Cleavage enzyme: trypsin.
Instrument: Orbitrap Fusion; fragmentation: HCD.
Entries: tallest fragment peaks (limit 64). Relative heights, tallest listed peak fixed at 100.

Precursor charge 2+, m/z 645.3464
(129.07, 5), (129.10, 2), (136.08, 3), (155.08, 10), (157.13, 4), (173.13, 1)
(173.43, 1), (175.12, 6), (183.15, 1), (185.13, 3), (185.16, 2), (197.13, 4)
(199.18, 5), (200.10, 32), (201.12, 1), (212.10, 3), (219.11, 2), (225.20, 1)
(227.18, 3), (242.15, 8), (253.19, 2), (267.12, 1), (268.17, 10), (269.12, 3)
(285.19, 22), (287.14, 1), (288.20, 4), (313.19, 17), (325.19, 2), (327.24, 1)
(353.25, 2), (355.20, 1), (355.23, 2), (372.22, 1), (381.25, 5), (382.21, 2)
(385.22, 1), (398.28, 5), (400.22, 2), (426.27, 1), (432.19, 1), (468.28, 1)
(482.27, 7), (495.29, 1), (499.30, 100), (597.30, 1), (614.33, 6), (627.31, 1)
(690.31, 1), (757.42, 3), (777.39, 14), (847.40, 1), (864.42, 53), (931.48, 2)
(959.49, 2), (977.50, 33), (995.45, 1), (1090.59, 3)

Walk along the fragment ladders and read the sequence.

Precursor m/z 645.3464 at 2+ works out to 1288.678 Da neutral mass.

Beginning at water plus a proton (19.018), read the y ions from the C-terminus:
y1 175.12: +156.10 = R
y2 288.20: +113.08 = L/I
y4 499.30: +211.10 = a gap consistent with N + P
y5 614.33: +115.03 = D
y6 777.39: +163.06 = Y
y7 864.42: +87.03 = S
y8 977.50: +113.08 = L/I
y9 1090.59: +113.09 = L/I
Final y -> MH+: 199.10 = a gap consistent with A + Q

Start at 1.007 (a proton) and follow the b series from the N-terminus:
b? 129.07: +128.06 = a gap consistent with Q, or A + G
b? 200.10: +71.03 = A
b? 313.19: +113.09 = L/I
b? 426.27: +113.08 = L/I

So far the sequence reads <128.06>ALLSYD<211.10>LR, with masses in place of the unread parts. Leu and Ile weigh the same, so both are written L.

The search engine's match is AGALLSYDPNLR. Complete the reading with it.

AG weighs 128.059, for the gap of 128.06.
PN weighs 211.096, for the gap of 211.10.
Whole peptide: calculated 1288.678 Da, measured 1288.678.

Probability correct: 0.90
Alternatives: AGAILSYDPNLR, probability 0.10
Ion assignments (first sequence):
- b2, 129.07
- imm Y, 136.08
- int(AL-CO), 157.13
- int(LS-CO), 173.13
- y1, 175.12
- int(AL), 185.13
- int(LL-CO), 199.18
- b3, 200.10
- int(LS), 201.12
- int(PN), 212.10
- int(LL), 227.18
- int(GAL), 242.15
- a4, 285.19
- y2, 288.20
- b4, 313.19
- int(PNL), 325.19
- int(GALL), 355.23
- y3-NH3, 385.22
- a5, 398.28
- b5, 426.27
- y4-NH3, 482.27
- b6-H2O, 495.29
- y4, 499.30
- y5-NH3, 597.30
- y5, 614.33
- y6, 777.39
- y7-NH3, 847.40
- y7, 864.42
- y8-H2O, 959.49
- y8, 977.50
- y9, 1090.59